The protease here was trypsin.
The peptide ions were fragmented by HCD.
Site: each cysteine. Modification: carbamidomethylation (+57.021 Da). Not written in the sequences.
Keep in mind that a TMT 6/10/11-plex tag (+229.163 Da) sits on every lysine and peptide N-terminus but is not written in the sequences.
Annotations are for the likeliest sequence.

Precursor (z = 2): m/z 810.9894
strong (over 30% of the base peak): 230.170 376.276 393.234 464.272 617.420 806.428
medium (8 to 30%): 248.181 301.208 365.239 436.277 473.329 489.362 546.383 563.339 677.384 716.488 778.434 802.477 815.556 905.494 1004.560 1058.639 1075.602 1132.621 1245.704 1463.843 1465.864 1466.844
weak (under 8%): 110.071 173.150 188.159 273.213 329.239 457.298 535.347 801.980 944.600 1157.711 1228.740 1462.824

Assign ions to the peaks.
y1 376.28, y2 489.36, y3 546.38, y4 617.42, y5 716.49, y6 815.56, y7 944.60, y8 1058.64, y9 1157.71, y10 1228.74, b1 393.23, b2 464.27, b3 563.34, b4 677.38, b5 806.43, b6 905.49, b7 1004.56, b8 1075.60, b9 1132.62, b10 1245.70, a1 365.24, a2 436.28, a3 535.35, a5 778.43, p-H2O²⁺ 801.98, p-NH3²⁺ 802.48, intact tag 230.17

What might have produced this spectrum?
1. YAVNEVVAGIK - almost certain

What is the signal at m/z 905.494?
m/z: 905.494 | Ion: b6 | Description: the first 6 residues (YAVNEV), charge 1+

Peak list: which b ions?
b1, b2, b3, b4, b5, b6, b7, b8, b9 and b10.

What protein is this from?
Mortality factor 4-like protein 1 (MORF4L1, Q9UBU8, Homo sapiens), residues 251 to 261; it is shared, with other genes numbering 2.